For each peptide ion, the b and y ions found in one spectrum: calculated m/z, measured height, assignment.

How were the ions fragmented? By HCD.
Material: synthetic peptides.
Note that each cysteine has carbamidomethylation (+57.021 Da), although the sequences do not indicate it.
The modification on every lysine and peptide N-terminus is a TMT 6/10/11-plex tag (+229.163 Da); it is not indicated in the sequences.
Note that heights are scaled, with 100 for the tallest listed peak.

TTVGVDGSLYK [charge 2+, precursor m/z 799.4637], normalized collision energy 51
946.504 1 <b8>
859.472 3 <b7>
802.451 9 <b6>
796.477 3 <y5>
687.424 4 <b5>
652.423 3 <y3>
588.355 37 <b4>
539.339 12 <y2>
531.334 23 <b3>
432.266 79 <b2>
376.276 32 <y1>
331.218 100 <b1>

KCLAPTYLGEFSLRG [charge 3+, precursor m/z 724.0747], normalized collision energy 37
1583.789 1 <y14>
1423.758 2 <y13>
1310.674 8 <y12>
1292.744 2 <b7>
1239.637 36 <y11>
1142.584 10 <y10>
1129.680 1 <b6>
1041.536 13 <y9>
931.580 15 <b4>
913.500 1 <b12^2+>
878.473 17 <y8>
869.984 1 <b11^2+>
860.543 9 <b3>
796.450 11 <b10^2+>
765.389 35 <y7>
747.459 9 <b2>
731.928 10 <b9^2+>
708.367 6 <y6>
703.418 12 <b8^2+>
646.875 22 <b7^2+>
620.322 2 <y11^2+>
587.428 10 <b1>
579.325 25 <y5>
565.344 37 <b6^2+>
514.820 9 <b5^2+>
466.294 91 <b4^2+>
432.257 7 <y4>
430.775 100 <b3^2+>
374.233 65 <b2^2+>
345.224 6 <y3>
294.218 13 <b1^2+>
232.140 5 <y2>

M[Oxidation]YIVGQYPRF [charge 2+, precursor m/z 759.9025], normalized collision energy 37
1142.599 100 <y9>
1100.565 6 <b7>
979.536 61 <y8>
937.501 29 <b6>
866.452 76 <y7>
809.443 9 <b5>
767.383 55 <y6>
710.362 10 <y5>
677.363 6 <b9^2+>
653.353 24 <b3>
582.303 16 <y4>
540.269 18 <b2>
419.240 45 <y3>
377.206 25 <b1>
166.086 6 <y1>

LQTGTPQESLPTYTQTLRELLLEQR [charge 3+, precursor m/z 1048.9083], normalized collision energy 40
1645.864 3 <b13>
1485.803 5 <b24^2+>
1482.800 8 <b12>
1421.774 3 <b23^2+>
1381.752 5 <b11>
1337.706 7 <y23^2+>
1300.710 2 <b21^2+>
1287.182 7 <y22^2+>
1284.700 11 <b10>
1270.748 2 <y10>
1258.671 2 <y21^2+>
1208.148 26 <y20^2+>
1187.626 3 <b19^2+>
1171.616 16 <b9>
1159.621 4 <y19^2+>
1095.592 4 <y18^2+>
1084.584 15 <b8>
1056.616 6 <y8>
1031.071 13 <y17^2+>
987.555 6 <y16^2+>
955.541 12 <b7>
931.013 15 <y15^2+>
900.515 15 <y7>
882.486 5 <y14^2+>
831.962 4 <y13^2+>
771.472 16 <y6>
750.431 2 <y12^2+>
730.430 100 <b5>
699.907 2 <y11^2+>
658.388 11 <y5>
629.382 35 <b4>
585.354 6 <y9^2+>
572.361 21 <b3>
545.304 10 <y4>
471.313 49 <b2>
432.220 8 <y3>
343.254 59 <b1>
303.178 80 <y2>
175.119 44 <y1>

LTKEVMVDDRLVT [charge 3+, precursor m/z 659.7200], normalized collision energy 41
1489.834 3 <b9>
1176.593 5 <y10>
1160.711 3 <b6>
1047.550 10 <y9>
948.482 13 <y8>
930.602 4 <b4>
880.013 8 <b11^2+>
817.953 10 <y12^2+>
817.441 7 <y7>
767.429 7 <y11^2+>
745.420 49 <b9^2+>
718.373 7 <y6>
687.907 67 <b8^2+>
630.393 26 <b7^2+>
603.346 100 <y5>
580.859 67 <b6^2+>
515.339 59 <b5^2+>
488.319 59 <y4>
465.805 81 <b4^2+>
444.302 14 <b2>
401.284 12 <b3^2+>
343.254 35 <b1>
219.134 5 <y2>
120.066 8 <y1>

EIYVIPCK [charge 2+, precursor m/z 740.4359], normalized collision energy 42
847.513 6 <b5>
845.512 1 <y5>
746.443 10 <y4>
734.429 34 <b4>
635.360 74 <b3>
633.359 69 <y3>
536.306 14 <y2>
472.297 59 <b2>
376.276 33 <y1>
359.213 100 <b1>

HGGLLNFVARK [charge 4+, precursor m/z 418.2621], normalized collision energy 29
707.440 2 <b5>
652.406 3 <y10^2+>
623.895 4 <y9^2+>
594.356 27 <b4>
538.843 54 <y7^2+>
484.779 1 <b7^2+>
482.301 100 <y6^2+>
481.272 35 <b3>
425.279 22 <y5^2+>
424.251 2 <b2>
411.245 5 <b6^2+>
376.276 2 <y1>
367.229 6 <b1>
359.564 1 <y7^3+>
354.224 3 <b5^2+>
351.745 7 <y4^2+>
302.211 3 <y3^2+>
297.682 12 <b4^2+>
241.140 18 <b3^2+>
212.629 8 <b2^2+>
184.118 11 <b1^2+>

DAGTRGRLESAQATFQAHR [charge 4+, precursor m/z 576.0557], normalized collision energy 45
830.427 11 <y7>
822.437 4 <b14^2+>
759.390 19 <y6>
736.394 10 <b12^2+>
672.365 15 <b11^2+>
658.342 27 <y5>
653.009 5 <y18^3+>
640.336 5 <b16^3+>
636.847 8 <b10^2+>
629.330 9 <y17^3+>
610.322 3 <y16^3+>
593.331 5 <b9^2+>
574.303 5 <b4>
528.809 2 <b8^2+>
514.944 8 <b13^3+>
511.274 29 <y4>
491.265 20 <b12^3+>
473.256 7 <b3>
472.267 6 <b7^2+>
424.900 5 <b10^3+>
416.234 5 <b2>
395.889 10 <b9^3+>
383.215 27 <y3>
365.706 3 <b5^2+>
345.197 56 <b1>
315.181 4 <b7^3+>
312.178 10 <y2>
175.119 100 <y1>
156.593 2 <y2^2+>

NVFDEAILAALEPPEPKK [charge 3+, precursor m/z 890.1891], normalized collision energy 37
1515.826 2 <b12>
1395.861 1 <y8>
1386.783 1 <b11>
1282.777 2 <y7>
1273.699 6 <b10>
1202.662 7 <b9>
1153.734 31 <y6>
1131.625 10 <b8>
1056.682 11 <y5>
1018.541 31 <b7>
959.629 4 <y4>
905.457 46 <b6>
834.419 15 <b5>
830.586 25 <y3>
733.953 1 <y9^2+>
733.534 1 <y2>
705.377 13 <b4>
698.434 1 <y8^2+>
641.892 3 <y7^2+>
590.350 5 <b3>
577.371 100 <y6^2+>
528.845 15 <y5^2+>
480.318 5 <y4^2+>
443.282 8 <b2>
415.797 17 <y3^2+>
376.276 6 <y1>
344.213 6 <b1>

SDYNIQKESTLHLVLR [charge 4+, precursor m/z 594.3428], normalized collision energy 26
869.475 50 <b11^2+>
776.972 50 <y11^2+>
712.943 50 <y10^2+>
709.335 100 <b4>
637.414 100 <y5>
625.672 100 <b12^3+>
500.355 100 <y4>
387.271 50 <y3>
319.211 100 <y5^2+>